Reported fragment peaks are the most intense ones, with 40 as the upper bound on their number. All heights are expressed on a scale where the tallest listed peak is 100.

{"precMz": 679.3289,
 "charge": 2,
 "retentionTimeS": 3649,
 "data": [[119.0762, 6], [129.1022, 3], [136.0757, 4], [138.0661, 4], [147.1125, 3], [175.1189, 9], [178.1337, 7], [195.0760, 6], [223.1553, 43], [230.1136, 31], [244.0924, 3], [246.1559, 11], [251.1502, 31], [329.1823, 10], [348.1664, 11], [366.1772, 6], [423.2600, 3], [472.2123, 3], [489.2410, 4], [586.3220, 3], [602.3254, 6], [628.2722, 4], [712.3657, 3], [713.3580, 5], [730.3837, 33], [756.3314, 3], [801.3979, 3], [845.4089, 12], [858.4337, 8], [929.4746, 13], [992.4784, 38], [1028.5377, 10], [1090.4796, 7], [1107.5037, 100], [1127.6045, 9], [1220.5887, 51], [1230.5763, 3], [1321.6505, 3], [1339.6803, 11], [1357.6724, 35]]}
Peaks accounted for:
ion	m/z
y(1)	175.1189
a(2)	223.1553
internal DQ	244.0924
y(2)	246.1559
b(2)	251.1502
b(3)-H2O	348.1664
b(3)	366.1772
y(4)-NH3	472.2123
y(4)	489.2410
y(5)	602.3254
b(5)	628.2722
y(6)-NH3	713.3580
y(6)	730.3837
b(6)	756.3314
y(7)	845.4089
y(8)	992.4784
y(9)-NH3	1090.4796
y(9)	1107.5037
y(10)	1220.5887
Best match: HLDFDQLNEAR
Confidence: 0.99
Mods: none
Molecular formula: C58H88N18O20
Monoisotopic mass: 1356.6422 Da
Precursor error: +0.8 ppm
Explained intensity: 68%
Cleavages seen: 9 of 10
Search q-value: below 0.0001
Precursor neutral mass: 1356.643 Da

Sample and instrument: Sample details: organism: Cuerna striata; material: spermatostyles (pooled from several males); extract: SDS-PAGE gel slice, in-gel tryptic digest; fraction: gel slice 4. The proteins underwent trypsin digestion. MS/MS acquired on Orbitrap Fusion Lumos.